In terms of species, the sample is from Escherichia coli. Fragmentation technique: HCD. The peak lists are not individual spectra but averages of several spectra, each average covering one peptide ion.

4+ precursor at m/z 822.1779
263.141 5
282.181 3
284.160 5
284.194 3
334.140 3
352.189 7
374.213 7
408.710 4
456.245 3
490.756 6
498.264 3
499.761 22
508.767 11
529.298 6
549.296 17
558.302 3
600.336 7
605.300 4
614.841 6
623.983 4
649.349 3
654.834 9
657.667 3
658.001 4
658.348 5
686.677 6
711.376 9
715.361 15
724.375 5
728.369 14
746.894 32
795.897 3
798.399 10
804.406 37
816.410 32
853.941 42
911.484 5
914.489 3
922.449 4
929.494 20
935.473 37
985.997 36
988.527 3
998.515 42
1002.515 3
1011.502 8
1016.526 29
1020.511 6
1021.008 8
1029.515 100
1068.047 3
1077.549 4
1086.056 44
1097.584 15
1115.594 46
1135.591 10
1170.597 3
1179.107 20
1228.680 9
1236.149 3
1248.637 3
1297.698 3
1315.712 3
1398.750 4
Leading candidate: KGETLADTISVISTYVDAIVMRH[Carbamidomethyl]PQEGAAR, probability 85%; KGETLADTISVISTYVDAIVM[Carbamidomethyl]RHPQEGAAR, probability 10%
These differ only in where the modification sits.
Modifications: carbamidomethylation on H23 | Calculated monoisotopic mass: 3284.6823 Da | Matched intensity: 94% | Bond coverage: 19 of 29 | Protein match: Aspartate carbamoyltransferase catalytic subunit (pyrB, P0A786) | Location: 85-114 | Taxon: Escherichia coli | Residues the ladder does not order: K1-L5, M21-R22, P24-E26, G27-R30
Assigned peaks (top candidate):
1029.515,y18++
1115.594,b11
1086.056,y19++
998.515,b10-H2O
853.941,y15++
804.406,y14++
935.473,y16++
985.997,y17++
816.410,b8
746.894,y13++
1016.526,b10
499.761,b10-H2O++
1179.107,y21++
929.494,b9
549.296,b11-H2O++
715.361,b7
1097.584,b11-H2O
728.369,y7
508.767,b10++
798.399,b8-H2O
1135.591,y20++
711.376,y12++
654.834,y11++
1228.680,b12
1021.008,y18-NH3++
600.336,b6
374.213,y4
686.677,y18+++
529.298,b5
1020.511,y18-H2O++
614.841,b12++
263.141,internal YV
724.375,y19+++
911.484,b9-H2O
1077.549,y19-NH3++
408.710,b8++
922.449,y8
605.300,y10++
658.001,y17+++ 13C
1398.750,b14-H2O
623.983,y16+++
498.264,y13+++
1170.597,y21-NH3++
988.527,a10
649.349,b13-H2O++
795.897,y14-NH3++
1315.712,b13
558.302,b11++
284.194,internal AIV
456.245,b9-H2O++
657.667,y17+++
1297.698,b13-H2O